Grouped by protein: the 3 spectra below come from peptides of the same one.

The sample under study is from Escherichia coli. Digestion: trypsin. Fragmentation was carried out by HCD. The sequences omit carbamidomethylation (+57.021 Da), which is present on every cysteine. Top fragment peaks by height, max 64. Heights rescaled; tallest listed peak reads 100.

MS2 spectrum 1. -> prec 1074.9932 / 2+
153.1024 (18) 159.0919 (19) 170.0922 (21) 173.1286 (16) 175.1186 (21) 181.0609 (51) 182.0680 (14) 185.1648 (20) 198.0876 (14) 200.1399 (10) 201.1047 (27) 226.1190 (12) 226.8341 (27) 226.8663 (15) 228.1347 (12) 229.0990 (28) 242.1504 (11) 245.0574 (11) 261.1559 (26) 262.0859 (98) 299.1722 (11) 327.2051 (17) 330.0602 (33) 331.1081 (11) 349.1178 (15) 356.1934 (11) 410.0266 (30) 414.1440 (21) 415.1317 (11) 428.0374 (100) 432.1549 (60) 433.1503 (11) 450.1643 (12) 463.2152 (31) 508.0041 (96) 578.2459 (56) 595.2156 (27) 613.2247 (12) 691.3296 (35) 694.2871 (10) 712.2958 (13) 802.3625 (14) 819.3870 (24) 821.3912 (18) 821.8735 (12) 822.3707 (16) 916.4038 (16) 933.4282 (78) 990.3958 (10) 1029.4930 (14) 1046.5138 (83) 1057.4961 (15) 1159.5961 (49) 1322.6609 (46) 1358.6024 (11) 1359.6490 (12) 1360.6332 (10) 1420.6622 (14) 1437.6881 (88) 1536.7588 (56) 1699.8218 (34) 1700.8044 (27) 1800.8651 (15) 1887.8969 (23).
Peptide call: NM(ox)STYVDYIINQIDSDNK
Probability: 99%
Explained peaks:
ion	m/z
b2	262.0859
y12	1437.6881
y9	1046.5138
y8	933.4282
b4-H2O	432.1549
y5	578.2459
y13	1536.7588
y10	1159.5961
y11	1322.6609
y6	691.3296
y14	1699.8218
y4	463.2152
b5-H2O	595.2156
y2	261.1559
y7	819.3870
y16	1887.8969
y8-NH3	916.4038
b3	349.1178
y15	1800.8651
y12-NH3	1420.6622
y7-NH3	802.3625
b2-CH4SO	198.0876
y9-NH3	1029.4930
b6	712.2958
b4	450.1643
b5	613.2247
internal IN	228.1347
b3-H2O	331.1081
internal QI	242.1504
internal INQ	356.1934
b2-NH3	245.0574
b6-H2O	694.2871
b8	990.3958
internal IN-CO	200.1399

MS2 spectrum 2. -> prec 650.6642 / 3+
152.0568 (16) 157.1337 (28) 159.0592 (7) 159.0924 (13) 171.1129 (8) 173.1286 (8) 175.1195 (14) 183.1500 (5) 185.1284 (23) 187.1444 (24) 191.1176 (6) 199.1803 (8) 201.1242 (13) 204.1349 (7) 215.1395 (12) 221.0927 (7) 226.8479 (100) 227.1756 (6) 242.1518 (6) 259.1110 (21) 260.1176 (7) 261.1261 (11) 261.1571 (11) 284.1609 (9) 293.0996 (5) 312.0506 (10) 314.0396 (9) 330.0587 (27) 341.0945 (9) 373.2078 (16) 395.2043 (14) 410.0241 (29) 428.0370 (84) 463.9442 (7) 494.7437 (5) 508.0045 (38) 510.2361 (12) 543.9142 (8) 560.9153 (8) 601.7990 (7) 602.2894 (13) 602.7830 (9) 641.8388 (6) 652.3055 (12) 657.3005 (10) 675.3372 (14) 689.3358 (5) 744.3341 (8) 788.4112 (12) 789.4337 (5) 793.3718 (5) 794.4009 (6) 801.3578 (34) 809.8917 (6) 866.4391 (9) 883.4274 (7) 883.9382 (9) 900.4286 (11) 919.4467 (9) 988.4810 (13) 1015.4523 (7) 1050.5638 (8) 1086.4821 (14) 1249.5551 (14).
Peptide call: LAFAGLKYADVGSFDYGR
Probability: 99%
Explained peaks:
ion	m/z
y7	801.3578
a2	157.1337
b2	185.1284
y10	1086.4821
y3	395.2043
y1	175.1195
y11	1249.5551
y4	510.2361
y8	900.4286
y5	657.3005
y6	744.3341
b10	1050.5638
y9	1015.4523
y16++	883.4274
y15++	809.8917
internal AGL	242.1518
y12++	689.3358

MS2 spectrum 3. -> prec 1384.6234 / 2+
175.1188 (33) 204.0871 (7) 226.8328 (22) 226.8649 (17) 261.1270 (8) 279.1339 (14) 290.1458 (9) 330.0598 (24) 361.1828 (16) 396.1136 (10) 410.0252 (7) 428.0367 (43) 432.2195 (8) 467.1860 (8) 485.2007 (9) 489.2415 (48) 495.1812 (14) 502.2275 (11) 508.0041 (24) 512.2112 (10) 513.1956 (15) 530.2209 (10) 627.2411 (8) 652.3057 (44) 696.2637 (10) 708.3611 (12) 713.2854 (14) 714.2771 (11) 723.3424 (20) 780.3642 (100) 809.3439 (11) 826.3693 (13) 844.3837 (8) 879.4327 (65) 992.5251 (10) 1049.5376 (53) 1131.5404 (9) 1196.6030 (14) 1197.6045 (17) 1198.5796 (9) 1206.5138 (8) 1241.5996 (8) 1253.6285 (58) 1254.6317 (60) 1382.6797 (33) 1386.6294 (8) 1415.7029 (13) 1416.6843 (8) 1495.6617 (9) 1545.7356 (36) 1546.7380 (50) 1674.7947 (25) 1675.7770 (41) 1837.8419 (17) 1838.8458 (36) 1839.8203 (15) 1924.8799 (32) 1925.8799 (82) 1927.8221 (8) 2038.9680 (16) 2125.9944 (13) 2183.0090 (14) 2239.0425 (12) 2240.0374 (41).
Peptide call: SNGDGVGGSISYEYEGFGIVGAYGAADR
Probability: 99%
Explained peaks:
ion	m/z
y8	780.3642
y9	879.4327
y13 iso1	1254.6317
y13	1253.6285
y11	1049.5376
y15 iso1	1546.7380
y5	489.2415
y6	652.3057
y17 iso1	1838.8458
y15	1545.7356
y1	175.1188
y14	1382.6797
y18	1924.8799
y7	723.3424
y17	1837.8419
y12 iso1	1197.6045
y3	361.1828
b6-NH3	513.1956
y12	1196.6030
b9-H2O	713.2854
b10-H2O	826.3693
y22	2239.0425
a6	502.2275
b9-NH3	714.2771
b6-H2O	512.2112
y10	992.5251
b6	530.2209
y2	290.1458
y4	432.2195
b10	844.3837
b8-NH3	627.2411

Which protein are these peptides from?
Outer membrane porin F (ompF, P02931).

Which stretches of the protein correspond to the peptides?
LAFAGLKYADVGSFDYGR (105-122), SNGDGVGGSISYEYEGFGIVGAYGAADR (191-218), NMSTYVDYIINQIDSDNK (328-345).

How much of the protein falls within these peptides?
The protein has 362 residues and they cover 64 of them (18%).